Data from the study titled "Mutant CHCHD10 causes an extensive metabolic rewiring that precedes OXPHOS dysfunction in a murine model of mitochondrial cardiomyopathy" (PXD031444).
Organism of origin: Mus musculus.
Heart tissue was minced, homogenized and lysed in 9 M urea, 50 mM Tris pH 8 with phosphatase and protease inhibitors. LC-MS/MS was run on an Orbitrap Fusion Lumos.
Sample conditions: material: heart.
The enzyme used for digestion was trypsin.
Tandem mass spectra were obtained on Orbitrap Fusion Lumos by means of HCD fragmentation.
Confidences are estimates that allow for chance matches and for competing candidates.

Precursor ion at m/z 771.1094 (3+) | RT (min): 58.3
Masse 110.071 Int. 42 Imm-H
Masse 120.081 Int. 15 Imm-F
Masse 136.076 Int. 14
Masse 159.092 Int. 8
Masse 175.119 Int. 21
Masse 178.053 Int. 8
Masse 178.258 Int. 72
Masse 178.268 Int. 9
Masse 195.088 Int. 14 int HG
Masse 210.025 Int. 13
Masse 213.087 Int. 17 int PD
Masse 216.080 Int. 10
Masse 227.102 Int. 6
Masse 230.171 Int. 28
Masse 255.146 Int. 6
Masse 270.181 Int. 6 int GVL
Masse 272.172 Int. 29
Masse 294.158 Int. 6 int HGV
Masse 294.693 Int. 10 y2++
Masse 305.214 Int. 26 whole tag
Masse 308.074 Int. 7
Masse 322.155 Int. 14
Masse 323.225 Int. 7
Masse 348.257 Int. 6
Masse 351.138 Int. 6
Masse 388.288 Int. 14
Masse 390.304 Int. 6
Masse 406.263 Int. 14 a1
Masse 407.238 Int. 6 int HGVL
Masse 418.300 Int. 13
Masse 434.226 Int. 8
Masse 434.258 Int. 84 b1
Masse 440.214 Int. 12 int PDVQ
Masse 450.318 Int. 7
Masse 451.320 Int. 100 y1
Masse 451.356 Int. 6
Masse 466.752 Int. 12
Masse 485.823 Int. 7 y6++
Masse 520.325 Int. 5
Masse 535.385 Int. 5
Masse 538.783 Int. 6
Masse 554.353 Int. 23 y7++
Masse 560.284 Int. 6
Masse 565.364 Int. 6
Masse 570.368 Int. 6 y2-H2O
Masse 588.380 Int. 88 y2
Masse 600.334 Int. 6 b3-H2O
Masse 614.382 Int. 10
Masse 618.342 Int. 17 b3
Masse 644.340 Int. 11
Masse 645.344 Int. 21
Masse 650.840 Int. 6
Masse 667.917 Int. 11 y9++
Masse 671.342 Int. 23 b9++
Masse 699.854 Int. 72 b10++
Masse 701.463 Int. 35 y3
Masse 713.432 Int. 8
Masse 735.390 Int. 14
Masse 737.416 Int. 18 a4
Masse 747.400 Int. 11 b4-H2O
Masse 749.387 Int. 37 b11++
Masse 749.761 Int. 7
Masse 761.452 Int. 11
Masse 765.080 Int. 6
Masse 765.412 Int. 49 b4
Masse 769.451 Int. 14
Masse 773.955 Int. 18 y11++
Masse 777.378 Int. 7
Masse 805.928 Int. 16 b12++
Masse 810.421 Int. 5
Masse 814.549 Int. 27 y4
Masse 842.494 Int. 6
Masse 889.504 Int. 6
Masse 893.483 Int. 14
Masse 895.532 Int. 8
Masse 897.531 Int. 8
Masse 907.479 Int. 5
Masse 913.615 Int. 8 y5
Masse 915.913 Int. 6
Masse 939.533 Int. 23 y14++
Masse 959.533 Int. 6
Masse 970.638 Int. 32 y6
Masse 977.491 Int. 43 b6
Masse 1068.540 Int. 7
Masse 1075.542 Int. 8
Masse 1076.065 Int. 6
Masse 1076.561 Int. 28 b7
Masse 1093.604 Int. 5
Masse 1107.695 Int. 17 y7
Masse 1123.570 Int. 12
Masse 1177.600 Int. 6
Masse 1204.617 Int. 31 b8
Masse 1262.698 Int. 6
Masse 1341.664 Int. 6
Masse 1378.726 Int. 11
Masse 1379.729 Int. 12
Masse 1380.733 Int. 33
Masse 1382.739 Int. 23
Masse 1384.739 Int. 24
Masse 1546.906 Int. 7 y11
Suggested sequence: [TMTpro]-EPSFPDVQHGVLIHK[TMTpro] (secure)
PTMs: a TMTpro tag on the N-terminus and a TMTpro tag on K15 | Molecular formula: C94[13C]14H169N23[15N]4O28 | Theoretical neutral mass: 2310.2981 Da | Precursor mass error: +3.6 ppm | Intensity explained: 59% | Backbone bonds with an ion: 12 of 14 | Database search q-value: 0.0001 | Stretches of unproven order: P2-S3, P5-D6